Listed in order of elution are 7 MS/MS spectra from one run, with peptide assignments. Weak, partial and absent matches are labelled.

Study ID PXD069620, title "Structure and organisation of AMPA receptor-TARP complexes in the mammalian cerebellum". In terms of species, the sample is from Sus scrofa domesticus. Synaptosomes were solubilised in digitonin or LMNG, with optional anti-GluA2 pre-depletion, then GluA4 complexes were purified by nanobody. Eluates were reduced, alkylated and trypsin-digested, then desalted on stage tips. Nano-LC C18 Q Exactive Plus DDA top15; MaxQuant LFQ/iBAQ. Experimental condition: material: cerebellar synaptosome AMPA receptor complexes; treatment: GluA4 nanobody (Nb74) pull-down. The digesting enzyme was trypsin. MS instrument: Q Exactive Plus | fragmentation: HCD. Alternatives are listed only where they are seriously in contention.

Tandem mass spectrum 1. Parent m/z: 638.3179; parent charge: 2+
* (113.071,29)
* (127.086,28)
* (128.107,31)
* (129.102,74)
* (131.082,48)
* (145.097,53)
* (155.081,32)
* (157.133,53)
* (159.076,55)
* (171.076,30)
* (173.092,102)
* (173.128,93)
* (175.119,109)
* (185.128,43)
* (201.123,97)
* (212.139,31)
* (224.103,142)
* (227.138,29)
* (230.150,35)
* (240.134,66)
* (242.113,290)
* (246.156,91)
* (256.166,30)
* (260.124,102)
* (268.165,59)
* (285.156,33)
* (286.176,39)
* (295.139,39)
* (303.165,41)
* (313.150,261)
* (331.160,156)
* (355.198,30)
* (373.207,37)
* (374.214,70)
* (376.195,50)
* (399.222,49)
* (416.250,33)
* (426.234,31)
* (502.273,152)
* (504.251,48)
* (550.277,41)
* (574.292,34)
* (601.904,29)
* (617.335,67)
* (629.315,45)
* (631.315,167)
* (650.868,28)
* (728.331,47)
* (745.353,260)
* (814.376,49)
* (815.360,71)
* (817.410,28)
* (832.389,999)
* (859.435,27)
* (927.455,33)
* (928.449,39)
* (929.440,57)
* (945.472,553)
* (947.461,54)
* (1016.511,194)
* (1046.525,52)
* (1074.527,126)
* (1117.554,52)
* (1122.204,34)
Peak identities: int GT-CO = 131.082; int GT = 159.076; int LS-CO = 173.128; y1 = 175.119; int LS = 201.123; int GTT-H2O = 242.113; y2 = 246.156; int GTT = 260.124; a4 = 303.165; b4-H2O = 313.150; b4 = 331.160; int GTTL = 373.207; y3 = 374.214; b5-H2O = 426.234; y4 = 502.273; y10++ = 574.292; parent-H2O++ = 629.315; y5 = 631.315; y6-NH3 = 728.331; y6 = 745.353; y7-H2O = 814.376; y7-NH3 = 815.360; y7 = 832.389; y8-H2O = 927.455; y8-NH3 = 928.449; y8 = 945.472; y9 = 1046.525
Best candidate: AGTTLSNEQQAR
Confidence in the match: 75%

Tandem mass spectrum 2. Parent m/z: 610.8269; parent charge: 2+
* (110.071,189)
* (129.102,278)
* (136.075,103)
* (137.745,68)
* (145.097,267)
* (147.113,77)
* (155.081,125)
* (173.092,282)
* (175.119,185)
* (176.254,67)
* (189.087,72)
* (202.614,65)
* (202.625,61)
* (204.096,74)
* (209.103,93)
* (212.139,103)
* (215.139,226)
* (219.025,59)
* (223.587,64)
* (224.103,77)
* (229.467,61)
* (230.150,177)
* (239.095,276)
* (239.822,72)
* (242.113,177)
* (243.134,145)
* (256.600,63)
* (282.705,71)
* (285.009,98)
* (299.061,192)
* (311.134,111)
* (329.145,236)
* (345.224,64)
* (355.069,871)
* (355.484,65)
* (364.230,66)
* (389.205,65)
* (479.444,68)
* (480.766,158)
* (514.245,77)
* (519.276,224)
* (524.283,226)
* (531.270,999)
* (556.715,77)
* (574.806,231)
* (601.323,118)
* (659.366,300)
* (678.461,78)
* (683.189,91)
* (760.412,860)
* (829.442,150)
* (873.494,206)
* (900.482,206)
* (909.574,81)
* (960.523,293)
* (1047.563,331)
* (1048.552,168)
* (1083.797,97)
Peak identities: a2 = 145.097; b2-H2O = 155.081; b2 = 173.092; y1 = 175.119; int TS = 189.087; int TK-H2O = 212.139; int LT = 215.139; int TK = 230.150; b3-H2O = 242.113; b4-H2O = 329.145; int TSSL = 389.205; y8++ = 480.766; y4-NH3 = 514.245; y9++ = 524.283; y4 = 531.270; y10++ = 574.806; parent-H2O++ = 601.323; y5 = 659.366; y6 = 760.412; y7 = 873.494; y8 = 960.523; y9 = 1047.563
Best candidate: ATSSLTKPQMR isolated at M+1
Confidence in the match: 99%

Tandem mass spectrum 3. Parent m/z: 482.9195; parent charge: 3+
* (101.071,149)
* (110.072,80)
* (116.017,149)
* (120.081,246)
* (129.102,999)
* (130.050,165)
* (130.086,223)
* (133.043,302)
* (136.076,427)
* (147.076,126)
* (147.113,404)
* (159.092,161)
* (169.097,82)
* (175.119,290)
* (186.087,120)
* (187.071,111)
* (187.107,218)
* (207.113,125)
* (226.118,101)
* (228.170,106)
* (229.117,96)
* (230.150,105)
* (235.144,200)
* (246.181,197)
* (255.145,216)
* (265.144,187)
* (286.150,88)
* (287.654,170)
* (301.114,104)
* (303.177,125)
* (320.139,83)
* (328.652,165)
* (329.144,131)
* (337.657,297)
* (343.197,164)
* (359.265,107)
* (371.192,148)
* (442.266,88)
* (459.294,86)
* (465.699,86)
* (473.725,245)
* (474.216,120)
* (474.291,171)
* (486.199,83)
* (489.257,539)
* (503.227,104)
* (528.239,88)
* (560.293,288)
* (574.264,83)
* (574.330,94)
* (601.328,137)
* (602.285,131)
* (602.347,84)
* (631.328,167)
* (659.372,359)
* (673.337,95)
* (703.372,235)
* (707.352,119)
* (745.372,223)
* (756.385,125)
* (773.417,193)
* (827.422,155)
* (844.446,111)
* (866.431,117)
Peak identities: imm(Q) = 101.071; y1-H2O = 129.102; y1-NH3 = 130.086; imm(C(cam)) = 133.043; y1 = 147.113; b2 = 228.170; y2 = 246.181; int GQD = 301.114; b3 = 343.197; y3 = 359.265; b4 = 442.266; y4 = 474.291; int KDVC(+57.02) = 503.227; y5 = 602.347; y6 = 659.372; b6 = 673.337; y7-NH3 = 756.385; y7 = 773.417; y8-NH3 = 827.422; y8 = 844.446
Best candidate: VKDVC(+57.02)ANGQDLVK isolated at M+1
Confidence in the match: 99%

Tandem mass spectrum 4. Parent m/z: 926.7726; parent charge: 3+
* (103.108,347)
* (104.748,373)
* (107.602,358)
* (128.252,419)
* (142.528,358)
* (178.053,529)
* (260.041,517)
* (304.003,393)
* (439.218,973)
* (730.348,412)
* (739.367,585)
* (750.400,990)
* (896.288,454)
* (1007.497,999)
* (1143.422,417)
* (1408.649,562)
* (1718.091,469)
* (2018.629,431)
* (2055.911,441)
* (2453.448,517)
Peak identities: y3 = 439.218; b8 = 739.367; y6 = 750.400; y8 = 1007.497; y12 = 1408.649
Best candidate: KSSPPGNAGGATASNAGNTEEQPTLYEK isolated at M+2
Confidence in the match: 60%

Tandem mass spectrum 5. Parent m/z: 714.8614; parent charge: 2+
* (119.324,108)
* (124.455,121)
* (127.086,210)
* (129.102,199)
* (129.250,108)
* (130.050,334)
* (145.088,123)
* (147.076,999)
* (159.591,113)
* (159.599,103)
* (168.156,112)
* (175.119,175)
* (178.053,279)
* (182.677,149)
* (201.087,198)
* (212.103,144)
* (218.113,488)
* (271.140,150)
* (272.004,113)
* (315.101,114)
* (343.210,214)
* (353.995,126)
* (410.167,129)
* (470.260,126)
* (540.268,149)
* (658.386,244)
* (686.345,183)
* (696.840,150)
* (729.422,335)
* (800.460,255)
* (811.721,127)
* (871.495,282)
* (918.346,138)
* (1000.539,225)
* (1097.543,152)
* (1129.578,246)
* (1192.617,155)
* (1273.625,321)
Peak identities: a2 = 127.086; y1 = 175.119; b3 = 212.103; y3 = 343.210; b5-H2O = 410.167; y6 = 658.386; y7 = 729.422; y8 = 800.460; y9 = 871.495; y10 = 1000.539; y11 = 1129.578; y13 = 1273.625
Best candidate: GPGSEEAAATTLPAR isolated at M+1
Confidence in the match: 99%

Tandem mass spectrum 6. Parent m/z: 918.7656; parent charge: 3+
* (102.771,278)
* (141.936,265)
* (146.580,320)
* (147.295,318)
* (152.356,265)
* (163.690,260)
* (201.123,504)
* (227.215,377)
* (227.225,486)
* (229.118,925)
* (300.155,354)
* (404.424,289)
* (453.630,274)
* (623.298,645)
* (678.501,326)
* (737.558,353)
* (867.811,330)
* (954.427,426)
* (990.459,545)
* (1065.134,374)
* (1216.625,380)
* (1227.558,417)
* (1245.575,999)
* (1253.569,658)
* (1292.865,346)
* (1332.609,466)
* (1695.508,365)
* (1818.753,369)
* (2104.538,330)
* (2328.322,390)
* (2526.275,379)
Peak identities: a2 = 201.123; b2 = 229.118; b3 = 300.155; y12++ = 623.298; y9 = 990.459; y24++ = 1227.558; y12 = 1245.575; b12 = 1253.569; y13 = 1332.609
Best candidate: DLAPSGSRDEPQPASPSAGQDC(+57.02)AQALK isolated at M+1
Confidence in the match: 60%

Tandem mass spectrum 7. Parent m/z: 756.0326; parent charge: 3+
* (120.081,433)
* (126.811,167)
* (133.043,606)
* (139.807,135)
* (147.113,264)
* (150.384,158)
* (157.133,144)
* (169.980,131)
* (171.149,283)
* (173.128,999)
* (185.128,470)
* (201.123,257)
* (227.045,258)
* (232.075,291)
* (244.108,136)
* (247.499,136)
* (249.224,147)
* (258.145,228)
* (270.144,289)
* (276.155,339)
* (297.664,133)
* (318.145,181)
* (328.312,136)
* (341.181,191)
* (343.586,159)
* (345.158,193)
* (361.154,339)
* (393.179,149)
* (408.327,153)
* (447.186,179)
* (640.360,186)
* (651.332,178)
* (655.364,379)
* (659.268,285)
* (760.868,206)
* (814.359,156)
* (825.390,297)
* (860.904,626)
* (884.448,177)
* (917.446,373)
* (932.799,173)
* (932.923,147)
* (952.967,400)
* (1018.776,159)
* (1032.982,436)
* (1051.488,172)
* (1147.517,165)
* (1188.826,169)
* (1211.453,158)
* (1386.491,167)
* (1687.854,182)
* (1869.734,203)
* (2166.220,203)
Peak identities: imm(F) = 120.081; imm(C(cam)) = 133.043; y1 = 147.113; int AL-CO = 157.133; a2 = 173.128; int AL = 185.128; b2 = 201.123; int C(+57.02)A = 232.075; y2-H2O = 258.145; y2 = 276.155; int LC(+57.02)A = 345.158; b3 = 361.154; y5 = 651.332; y13++ = 760.868; y14++ = 825.390; y15++ = 860.904; y16++ = 917.446; y17++ = 952.967; y18++ = 1032.982; y9 = 1051.488
Best candidate: SLC(+57.02)ALAEQQGRPTSDFLDEK isolated at M+1
Confidence in the match: 99%